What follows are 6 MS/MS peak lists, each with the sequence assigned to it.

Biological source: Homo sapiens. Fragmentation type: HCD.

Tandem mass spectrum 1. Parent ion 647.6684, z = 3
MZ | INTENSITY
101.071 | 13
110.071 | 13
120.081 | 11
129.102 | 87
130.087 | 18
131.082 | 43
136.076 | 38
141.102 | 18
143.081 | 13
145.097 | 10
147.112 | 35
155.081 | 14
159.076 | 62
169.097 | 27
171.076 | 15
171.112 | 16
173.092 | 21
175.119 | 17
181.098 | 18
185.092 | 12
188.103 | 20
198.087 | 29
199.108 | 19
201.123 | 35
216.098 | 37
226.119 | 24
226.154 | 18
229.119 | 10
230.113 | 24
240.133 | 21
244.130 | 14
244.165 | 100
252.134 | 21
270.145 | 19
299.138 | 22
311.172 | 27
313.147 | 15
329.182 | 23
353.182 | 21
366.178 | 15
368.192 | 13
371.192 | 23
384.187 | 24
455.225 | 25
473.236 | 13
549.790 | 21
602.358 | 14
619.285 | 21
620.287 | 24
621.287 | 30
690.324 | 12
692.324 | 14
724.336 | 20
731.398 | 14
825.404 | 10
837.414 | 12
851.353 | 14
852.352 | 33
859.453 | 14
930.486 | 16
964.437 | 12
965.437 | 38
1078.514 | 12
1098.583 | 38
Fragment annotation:
m/z 101.071: imm. Q
m/z 129.102: y1-H2O
m/z 130.087: y1-NH3
m/z 131.082: a2
m/z 147.112: y1
m/z 159.076: b2
m/z 226.119: int AAT-H2O
m/z 226.154: y2-H2O
m/z 230.113: b3
m/z 240.133: int AAP
m/z 244.130: int AAT
m/z 244.165: y2
m/z 252.134: int APT-H2O
m/z 270.145: int APT
m/z 313.147: b4-H2O
m/z 368.192: int PAAQ
m/z 371.192: int PTAT
m/z 384.187: b5-H2O
m/z 455.225: b6-H2O
m/z 473.236: b6
m/z 549.790: y11 2+
m/z 602.358: y6
m/z 731.398: y7
m/z 825.404: b10-H2O
m/z 859.453: y8
m/z 930.486: y9
m/z 1098.583: y11
Putative peptide: SAATAAPTATPAAQESGTIPK (0.99)

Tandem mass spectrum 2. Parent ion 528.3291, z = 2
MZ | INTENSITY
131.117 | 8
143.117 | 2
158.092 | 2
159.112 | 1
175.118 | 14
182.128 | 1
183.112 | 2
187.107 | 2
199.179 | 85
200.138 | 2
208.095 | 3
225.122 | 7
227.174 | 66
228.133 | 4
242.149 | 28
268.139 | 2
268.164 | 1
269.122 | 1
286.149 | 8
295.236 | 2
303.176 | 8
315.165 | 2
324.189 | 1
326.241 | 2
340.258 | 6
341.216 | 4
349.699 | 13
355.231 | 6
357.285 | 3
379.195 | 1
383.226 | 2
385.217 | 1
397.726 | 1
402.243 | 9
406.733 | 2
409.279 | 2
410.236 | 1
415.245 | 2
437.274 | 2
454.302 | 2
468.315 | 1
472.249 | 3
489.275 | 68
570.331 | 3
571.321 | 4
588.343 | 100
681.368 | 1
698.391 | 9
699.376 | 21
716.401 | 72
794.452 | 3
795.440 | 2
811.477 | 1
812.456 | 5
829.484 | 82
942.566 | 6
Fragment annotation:
m/z 158.092: y1-NH3
m/z 159.112: int VS-CO
m/z 175.118: y1
m/z 187.107: int VS
m/z 199.179: a2
m/z 200.138: int QV-CO
m/z 227.174: b2
m/z 228.133: int QV
m/z 242.149: int LQ
m/z 286.149: y2-NH3
m/z 303.176: y2
m/z 315.165: int QVS
m/z 340.258: b3
m/z 341.216: int LQV
m/z 349.699: y6-H2O 2+
m/z 355.231: int LLQ
m/z 385.217: y3-NH3
m/z 402.243: y3
m/z 406.733: y7-NH3 2+
m/z 415.245: y7 2+
m/z 454.302: int LLQV
m/z 468.315: b4
m/z 472.249: y4-NH3
m/z 489.275: y4
m/z 570.331: y5-H2O
m/z 571.321: y5-NH3
m/z 588.343: y5
m/z 698.391: y6-H2O
m/z 699.376: y6-NH3
m/z 716.401: y6
m/z 811.477: y7-H2O
m/z 812.456: y7-NH3
m/z 829.484: y7
m/z 942.566: y8
Putative peptide: LLLQVSVQR (0.99)

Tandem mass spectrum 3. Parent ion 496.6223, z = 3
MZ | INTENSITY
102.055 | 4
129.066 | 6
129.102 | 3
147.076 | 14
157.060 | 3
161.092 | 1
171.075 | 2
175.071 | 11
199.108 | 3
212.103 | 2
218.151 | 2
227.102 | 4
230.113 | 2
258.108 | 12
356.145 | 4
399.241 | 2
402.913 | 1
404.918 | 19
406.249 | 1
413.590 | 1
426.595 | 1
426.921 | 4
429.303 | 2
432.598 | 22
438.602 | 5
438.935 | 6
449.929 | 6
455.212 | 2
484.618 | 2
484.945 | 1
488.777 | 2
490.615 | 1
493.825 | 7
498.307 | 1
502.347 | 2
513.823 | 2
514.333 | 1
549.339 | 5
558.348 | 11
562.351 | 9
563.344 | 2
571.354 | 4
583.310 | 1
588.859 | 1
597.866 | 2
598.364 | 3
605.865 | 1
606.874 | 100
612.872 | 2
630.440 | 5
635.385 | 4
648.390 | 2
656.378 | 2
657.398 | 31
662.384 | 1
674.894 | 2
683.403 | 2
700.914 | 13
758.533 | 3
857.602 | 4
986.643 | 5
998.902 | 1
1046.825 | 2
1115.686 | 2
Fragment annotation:
m/z 102.055: imm. E
m/z 147.076: a2
m/z 157.060: b2-H2O
m/z 175.071: b2
m/z 199.108: int TP
m/z 218.151: y2
m/z 227.102: int PE
m/z 258.108: b3-H2O
m/z 356.145: int PEE
m/z 404.918: y10 3+
m/z 429.303: y7 2+
m/z 438.602: y11 3+
m/z 438.935: y11 3+ isotope
m/z 455.212: int PEEV
m/z 490.615: parent-H2O 3+
m/z 493.825: y8 2+
m/z 502.347: y4
m/z 549.339: y9-H2O 2+
m/z 558.348: y9 2+
m/z 583.310: int PEEVK
m/z 597.866: y10-H2O 2+
m/z 598.364: y10-NH3 2+
m/z 606.874: y10 2+
m/z 630.440: y5
m/z 648.390: y11-H2O 2+
m/z 657.398: y11 2+
m/z 700.914: y12 2+
m/z 758.533: y6
m/z 857.602: y7
m/z 986.643: y8
m/z 1115.686: y9
Putative peptide: SSTPEEVKKRKKA (0.99)

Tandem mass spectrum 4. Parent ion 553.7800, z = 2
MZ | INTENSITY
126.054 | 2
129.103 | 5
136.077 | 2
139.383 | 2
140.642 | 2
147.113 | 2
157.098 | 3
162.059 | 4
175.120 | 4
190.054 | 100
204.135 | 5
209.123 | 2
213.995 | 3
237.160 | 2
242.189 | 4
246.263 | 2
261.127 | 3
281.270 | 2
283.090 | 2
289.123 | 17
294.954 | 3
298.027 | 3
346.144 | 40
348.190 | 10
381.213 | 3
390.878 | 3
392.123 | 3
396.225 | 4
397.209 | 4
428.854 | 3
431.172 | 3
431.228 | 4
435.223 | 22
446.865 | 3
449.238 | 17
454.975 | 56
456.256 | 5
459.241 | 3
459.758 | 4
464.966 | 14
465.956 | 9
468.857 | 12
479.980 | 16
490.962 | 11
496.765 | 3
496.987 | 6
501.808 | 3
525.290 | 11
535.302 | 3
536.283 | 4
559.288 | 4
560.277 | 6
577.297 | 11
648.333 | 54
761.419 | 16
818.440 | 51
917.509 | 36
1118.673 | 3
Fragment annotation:
m/z 129.103: y1-H2O
m/z 147.113: y1
m/z 157.098: int VG
m/z 162.059: a1
m/z 190.054: b1
m/z 204.135: y2
m/z 261.127: a2
m/z 289.123: b2
m/z 346.144: b3
m/z 348.190: y4
m/z 381.213: y8 2+
m/z 431.228: y5-H2O
m/z 449.238: y5
m/z 559.288: y6-H2O
m/z 577.297: y6
m/z 648.333: y7
m/z 761.419: y8
m/z 818.440: y9
m/z 917.509: y10
Putative peptide: (ac)-M(ox)VGIAQTGSGK (0.99)

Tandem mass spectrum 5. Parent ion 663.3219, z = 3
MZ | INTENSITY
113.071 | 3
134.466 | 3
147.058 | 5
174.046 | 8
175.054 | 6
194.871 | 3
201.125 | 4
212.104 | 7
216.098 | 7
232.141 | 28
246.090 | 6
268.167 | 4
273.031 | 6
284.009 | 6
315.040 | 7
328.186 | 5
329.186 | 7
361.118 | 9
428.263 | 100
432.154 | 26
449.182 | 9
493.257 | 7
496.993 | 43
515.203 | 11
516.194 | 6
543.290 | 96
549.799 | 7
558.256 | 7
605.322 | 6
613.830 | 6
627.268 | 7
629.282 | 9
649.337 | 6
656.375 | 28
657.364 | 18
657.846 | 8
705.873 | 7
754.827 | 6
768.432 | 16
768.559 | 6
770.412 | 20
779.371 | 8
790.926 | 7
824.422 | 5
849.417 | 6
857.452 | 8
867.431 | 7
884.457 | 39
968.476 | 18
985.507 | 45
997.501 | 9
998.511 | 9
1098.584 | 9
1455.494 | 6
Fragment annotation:
m/z 201.125: int LS
m/z 216.098: int SQ
m/z 232.141: y2
m/z 428.263: y4
m/z 493.257: y9 2+
m/z 543.290: y5
m/z 549.799: y10 2+
m/z 605.322: y11-NH3 2+
m/z 613.830: y11 2+
m/z 656.375: y6
m/z 770.412: y7
m/z 790.926: y15-H2O 2+
m/z 857.452: y16 2+
m/z 867.431: y8-NH3
m/z 884.457: y8
m/z 968.476: y9-NH3
m/z 985.507: y9
m/z 1098.584: y10
Putative peptide: (carb)-C(cam)ADATLSQITNNIDPVGR (0.99)

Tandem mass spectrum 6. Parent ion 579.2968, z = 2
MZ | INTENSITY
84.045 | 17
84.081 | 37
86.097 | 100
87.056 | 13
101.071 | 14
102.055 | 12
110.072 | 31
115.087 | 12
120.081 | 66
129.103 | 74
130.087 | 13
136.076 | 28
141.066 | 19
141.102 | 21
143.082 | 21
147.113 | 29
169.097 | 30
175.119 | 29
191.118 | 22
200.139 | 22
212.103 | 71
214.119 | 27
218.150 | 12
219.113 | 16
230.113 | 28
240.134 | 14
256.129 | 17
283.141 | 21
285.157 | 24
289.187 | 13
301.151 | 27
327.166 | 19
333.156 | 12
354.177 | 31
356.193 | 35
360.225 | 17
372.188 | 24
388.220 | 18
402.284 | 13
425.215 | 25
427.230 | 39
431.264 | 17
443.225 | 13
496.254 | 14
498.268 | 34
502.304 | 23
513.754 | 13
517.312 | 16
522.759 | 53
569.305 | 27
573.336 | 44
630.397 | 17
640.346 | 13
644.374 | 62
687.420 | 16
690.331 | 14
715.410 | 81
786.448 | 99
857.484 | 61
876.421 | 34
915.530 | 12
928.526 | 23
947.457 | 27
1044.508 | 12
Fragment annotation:
m/z 141.066: b2-H2O
m/z 212.103: b3-H2O
m/z 230.113: b3
m/z 283.141: b4-H2O
m/z 301.151: b4
m/z 354.177: b5-H2O
m/z 372.188: b5
m/z 425.215: b6-H2O
m/z 443.225: b6
m/z 496.254: b7-H2O
Putative peptide: GTAAAAAAAAAAAAAG (0.90)